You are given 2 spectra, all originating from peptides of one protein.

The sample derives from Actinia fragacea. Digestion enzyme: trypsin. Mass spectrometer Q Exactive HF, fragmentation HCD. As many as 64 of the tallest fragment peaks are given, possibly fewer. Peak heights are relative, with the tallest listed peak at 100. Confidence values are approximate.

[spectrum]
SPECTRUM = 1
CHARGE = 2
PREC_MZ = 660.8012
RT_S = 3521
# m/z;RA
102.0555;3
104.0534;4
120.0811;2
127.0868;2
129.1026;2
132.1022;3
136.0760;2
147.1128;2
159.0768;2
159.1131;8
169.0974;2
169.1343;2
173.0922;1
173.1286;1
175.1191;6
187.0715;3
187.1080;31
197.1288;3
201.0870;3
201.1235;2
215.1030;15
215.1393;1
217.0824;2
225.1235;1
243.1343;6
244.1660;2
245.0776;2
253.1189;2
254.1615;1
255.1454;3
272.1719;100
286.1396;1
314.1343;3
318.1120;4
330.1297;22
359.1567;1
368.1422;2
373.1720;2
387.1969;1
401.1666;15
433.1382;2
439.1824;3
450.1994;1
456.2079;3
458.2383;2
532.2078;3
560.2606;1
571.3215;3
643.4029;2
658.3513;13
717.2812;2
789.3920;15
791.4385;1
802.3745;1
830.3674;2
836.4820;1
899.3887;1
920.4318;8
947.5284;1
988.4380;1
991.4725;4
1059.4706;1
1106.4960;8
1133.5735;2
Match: DVDAMMSLADPR
Match confidence: very high
Annotation: 272.1719 -> y2, 187.1080 -> a2, 330.1297 -> b3, 215.1030 -> b2, 401.1666 -> b4, 789.3920 -> y7, 658.3513 -> y6, 920.4318 -> y8, 1106.4960 -> y10, 175.1191 -> y1, 318.1120 -> internal-DAM, 104.0534 -> M immonium, 991.4725 -> y9, 255.1454 -> y2-NH3, 571.3215 -> y5, 532.2078 -> b5, 187.0715 -> internal-DA, 201.1235 -> internal-SL, 458.2383 -> y4, 159.0768 -> internal-DA-CO, 373.1720 -> a4, 286.1396 -> internal-VDA, 173.1286 -> internal-SL-CO, 387.1969 -> y3, 254.1615 -> y2-H2O

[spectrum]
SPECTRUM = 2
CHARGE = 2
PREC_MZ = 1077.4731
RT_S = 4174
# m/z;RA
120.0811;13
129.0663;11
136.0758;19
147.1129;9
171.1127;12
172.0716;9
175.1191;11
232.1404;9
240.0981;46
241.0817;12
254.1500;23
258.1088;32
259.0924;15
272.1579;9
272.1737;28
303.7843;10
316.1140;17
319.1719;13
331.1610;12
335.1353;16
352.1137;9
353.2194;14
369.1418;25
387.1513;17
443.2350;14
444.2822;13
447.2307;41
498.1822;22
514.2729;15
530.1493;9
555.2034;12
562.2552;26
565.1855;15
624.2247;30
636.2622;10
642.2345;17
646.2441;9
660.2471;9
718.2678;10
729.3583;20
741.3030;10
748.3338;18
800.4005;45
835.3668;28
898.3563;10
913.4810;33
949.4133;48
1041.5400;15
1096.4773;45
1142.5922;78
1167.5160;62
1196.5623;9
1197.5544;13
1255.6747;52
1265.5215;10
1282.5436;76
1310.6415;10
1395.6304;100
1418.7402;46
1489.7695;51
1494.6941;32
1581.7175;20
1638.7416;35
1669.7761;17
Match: EQEEGSVLDAFNSWDQSGR
Match confidence: very high
Annotation: 1395.6304 -> y12, 1282.5436 -> y11, 1167.5160 -> y10, 949.4133 -> y8, 240.0981 -> b2-H2O, 1096.4773 -> y9, 447.2307 -> y4, 1638.7416 -> y15, 258.1088 -> b2, 1494.6941 -> y13, 835.3668 -> y7, 562.2552 -> y5, 369.1418 -> b3-H2O, 498.1822 -> b4-H2O, 1581.7175 -> y14, 748.3338 -> y6, 387.1513 -> b3, 316.1140 -> internal-EEG, 642.2345 -> b6-H2O, 259.0924 -> internal-EE, 120.0811 -> F immonium, 319.1719 -> y3, 241.0817 -> b2-NH3, 555.2034 -> b5-H2O, 175.1191 -> y1, 1265.5215 -> y11-NH3, 741.3030 -> b7-H2O, 232.1404 -> y2, 660.2471 -> b6

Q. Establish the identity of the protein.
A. Calmodulin-like protein 12 (LOC116305655, A0A6P8IVY0, Actinia tenebrosa).

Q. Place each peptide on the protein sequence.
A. EQEEGSVLDAFNSWDQSGR (82-100), DVDAMMSLADPR (301-312).

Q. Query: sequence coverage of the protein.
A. The sequence coverage is 31 of 327 residues, equal to 9%.